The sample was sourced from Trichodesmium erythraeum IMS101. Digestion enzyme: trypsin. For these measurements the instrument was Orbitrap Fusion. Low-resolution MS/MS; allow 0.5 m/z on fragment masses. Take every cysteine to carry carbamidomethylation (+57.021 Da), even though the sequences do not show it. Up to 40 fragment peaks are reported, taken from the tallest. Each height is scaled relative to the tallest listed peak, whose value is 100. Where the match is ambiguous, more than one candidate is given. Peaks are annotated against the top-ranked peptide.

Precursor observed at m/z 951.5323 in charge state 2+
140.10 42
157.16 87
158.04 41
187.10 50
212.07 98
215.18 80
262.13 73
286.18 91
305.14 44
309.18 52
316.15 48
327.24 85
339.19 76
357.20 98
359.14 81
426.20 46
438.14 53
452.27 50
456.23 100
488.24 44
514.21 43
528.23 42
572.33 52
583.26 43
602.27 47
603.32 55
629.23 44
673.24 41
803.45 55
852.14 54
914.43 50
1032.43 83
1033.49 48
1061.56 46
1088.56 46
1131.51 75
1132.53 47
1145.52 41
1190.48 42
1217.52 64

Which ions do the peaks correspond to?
[(187.10, "a2"), (215.18, "b2"), (262.13, "y2"), (286.18, "b3"), (339.19, "b4-H2O"), (357.20, "b4"), (452.27, "b5-H2O"), (488.24, "y4"), (602.27, "y5"), (803.45, "y7"), (1032.43, "y9"), (1033.49, "y9 M+1"), (1131.51, "y10"), (1132.53, "y10 M+1")]

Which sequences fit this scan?
1. TIAALSTLVTQSNNLIDK - firm

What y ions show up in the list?
y2, y4, y5, y7, y9 and y10.

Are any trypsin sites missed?
Missed cleavages: none.

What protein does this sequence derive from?
Na-Ca exchanger/integrin-beta4 (Tery_4754, Q10VL5), residues 2072 to 2089.

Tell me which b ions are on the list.
b2, b3 and b4.